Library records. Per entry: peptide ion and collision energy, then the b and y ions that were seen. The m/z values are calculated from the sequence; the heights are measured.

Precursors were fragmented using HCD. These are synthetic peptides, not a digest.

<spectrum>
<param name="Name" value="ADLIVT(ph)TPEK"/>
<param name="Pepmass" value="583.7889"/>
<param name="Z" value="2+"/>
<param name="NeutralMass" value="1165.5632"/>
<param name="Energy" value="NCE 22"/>
<mz>754.338 300.155 867.422 490.757 413.239 655.270 980.506 373.208 512.308 474.256 187.071 434.215 147.113</mz>
<intensity>100 73 60 39 37 27 16 12 12 10 9 6 3</intensity>
<annotation>"y6" "b3" "y7" "y8(2+)" "b4" "y5" "y8" "y3" "b5" "y4" "b2" "y7(2+)" "y1"</annotation>
</spectrum>

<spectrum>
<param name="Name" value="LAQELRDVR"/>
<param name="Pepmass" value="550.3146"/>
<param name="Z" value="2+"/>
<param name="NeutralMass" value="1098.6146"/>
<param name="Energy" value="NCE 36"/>
<mz>274.187 826.442 175.119 329.703 711.415 185.128 389.214 442.230 313.187 493.773 458.254 925.510</mz>
<intensity>100 57 15 4 4 3 3 3 2 2 1 1</intensity>
<annotation>"y2" "b7" "y1" "y5(2+)" "b6" "b2" "y3" "b4" "b3" "y8(2+)" "y7(2+)" "b8"</annotation>
</spectrum>

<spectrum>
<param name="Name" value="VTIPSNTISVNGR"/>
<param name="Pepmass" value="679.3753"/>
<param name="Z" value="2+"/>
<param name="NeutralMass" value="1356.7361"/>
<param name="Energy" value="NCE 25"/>
<mz>522.775 1044.543 579.317 532.284 201.123 947.490 645.368 860.458 746.416 1157.627 346.183 445.252</mz>
<intensity>100 66 25 9 8 5 4 4 3 3 2 1</intensity>
<annotation>"y10(2+)" "y10" "y11(2+)" "y5" "b2" "y9" "y6" "y8" "y7" "y11" "y3" "y4"</annotation>
</spectrum>

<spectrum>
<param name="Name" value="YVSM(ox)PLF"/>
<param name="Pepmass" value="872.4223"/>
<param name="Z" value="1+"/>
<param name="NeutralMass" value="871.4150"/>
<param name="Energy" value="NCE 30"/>
<mz>376.223 350.171 263.139 497.206 279.170 523.258</mz>
<intensity>100 34 26 21 10 10</intensity>
<annotation>"y3" "b3" "b2" "b4" "y2" "y4"</annotation>
</spectrum>

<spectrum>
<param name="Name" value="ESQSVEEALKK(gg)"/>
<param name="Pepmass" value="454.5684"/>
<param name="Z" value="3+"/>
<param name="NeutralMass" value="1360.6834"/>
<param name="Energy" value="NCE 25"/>
<mz>573.372 502.335 702.414 831.457 389.251 509.282 465.766 432.173 287.190 660.284 531.241 345.140 789.326 217.082 251.671 616.828 860.363 1017.557 131.081</mz>
<intensity>100 99 92 92 84 42 27 19 17 15 13 12 11 9 9 9 6 6 4</intensity>
<annotation>"y4" "y3" "y5" "y6" "y2" "y8(2+)" "y7(2+)" "b4" "y4(2+)" "b6" "b5" "b3" "b7" "b2" "y3(2+)" "y10(2+)" "b8" "y8" "y1(2+)"</annotation>
</spectrum>

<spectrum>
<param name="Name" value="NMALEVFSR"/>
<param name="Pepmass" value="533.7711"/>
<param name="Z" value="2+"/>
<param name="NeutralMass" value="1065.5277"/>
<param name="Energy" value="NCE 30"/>
<mz>821.452 750.414 637.330 246.091 317.128 508.288 409.219 175.119 262.151 952.492 430.212 559.254</mz>
<intensity>100 60 42 40 31 24 11 4 4 3 2 1</intensity>
<annotation>"y7" "y6" "y5" "b2" "b3" "y4" "y3" "y1" "y2" "y8" "b4" "b5"</annotation>
</spectrum>

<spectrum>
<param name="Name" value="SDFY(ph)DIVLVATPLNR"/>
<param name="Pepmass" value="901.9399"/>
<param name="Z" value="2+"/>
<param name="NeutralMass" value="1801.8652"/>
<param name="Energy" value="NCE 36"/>
<mz>671.383 883.536 770.452 982.604 499.299 708.191 600.346 175.119 593.164 1095.688 350.135 1210.715 821.275 920.344 203.066</mz>
<intensity>100 100 85 77 65 47 36 30 26 20 19 18 15 7 6</intensity>
<annotation>"y6" "y8" "y7" "y9" "y4" "b5" "y5" "y1" "b4" "y10" "b3" "y11" "b6" "b7" "b2"</annotation>
</spectrum>

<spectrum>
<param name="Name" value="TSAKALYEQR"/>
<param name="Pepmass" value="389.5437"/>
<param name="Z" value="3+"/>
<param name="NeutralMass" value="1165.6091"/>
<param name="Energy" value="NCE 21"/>
<mz>533.288 489.772 432.220 595.283 779.405 303.178 189.087 454.253 572.340 708.367 298.145 390.206 459.256 175.119 735.404 286.674 368.205 388.219</mz>
<intensity>100 68 37 28 24 22 16 15 14 12 9 6 5 3 3 2 2 2</intensity>
<annotation>"y9(2+)" "y8(2+)" "y3" "y4" "y6" "y2" "b2" "y7(2+)" "b6" "y5" "y4(2+)" "y6(2+)" "b5" "y1" "b7" "b6(2+)" "b7(2+)" "b4"</annotation>
</spectrum>

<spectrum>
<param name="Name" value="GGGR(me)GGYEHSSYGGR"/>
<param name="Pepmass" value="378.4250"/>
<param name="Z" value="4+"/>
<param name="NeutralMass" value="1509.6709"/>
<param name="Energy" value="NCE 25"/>
<mz>485.224 466.217 289.162 626.289 539.257 452.225 382.178 115.050 232.140 443.202 486.718 175.119 446.699 447.209 530.234 528.231 342.188 748.337 763.348 145.085 399.210 556.741 585.252 171.598 200.109 226.616 456.231 295.804 324.814 611.765 619.295</mz>
<intensity>100 84 63 52 33 23 18 14 11 10 7 6 6 6 6 5 4 4 4 3 3 3 3 2 2 2 2 1 1 1 1</intensity>
<annotation>"y14(3+)" "y13(3+)" "y3" "y6" "y5" "y4" "y7(2+)" "b2" "y2" "b9(2+)" "b10(2+)" "y1" "y8(2+)" "y12(3+)" "b11(2+)" "y9(2+)" "b4" "b8" "y7" "y3(2+)" "b5" "y10(2+)" "y11(2+)" "b4(2+)" "b5(2+)" "y4(2+)" "b6" "b9(3+)" "b10(3+)" "b12(2+)" "b7"</annotation>
</spectrum>

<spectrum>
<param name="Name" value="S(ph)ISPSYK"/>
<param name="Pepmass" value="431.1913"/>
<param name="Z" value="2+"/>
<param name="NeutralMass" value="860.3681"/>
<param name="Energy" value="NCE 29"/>
<mz>581.293 147.113 494.261 310.176 397.208 281.090 368.122</mz>
<intensity>100 75 46 30 21 7 6</intensity>
<annotation>"y5" "y1" "y4" "y2" "y3" "b2" "b3"</annotation>
</spectrum>

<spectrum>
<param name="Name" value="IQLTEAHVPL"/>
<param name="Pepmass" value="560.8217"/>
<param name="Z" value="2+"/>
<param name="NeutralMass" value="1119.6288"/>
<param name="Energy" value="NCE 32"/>
<mz>229.155 242.150 879.493 793.420 766.409 892.489 397.214 495.274 355.234 328.223 465.282 536.319</mz>
<intensity>100 78 23 20 13 11 9 8 7 5 5 5</intensity>
<annotation>"y2" "b2" "y8" "b7" "y7" "b8" "b7(2+)" "b9(2+)" "b3" "y3" "y4" "y5"</annotation>
</spectrum>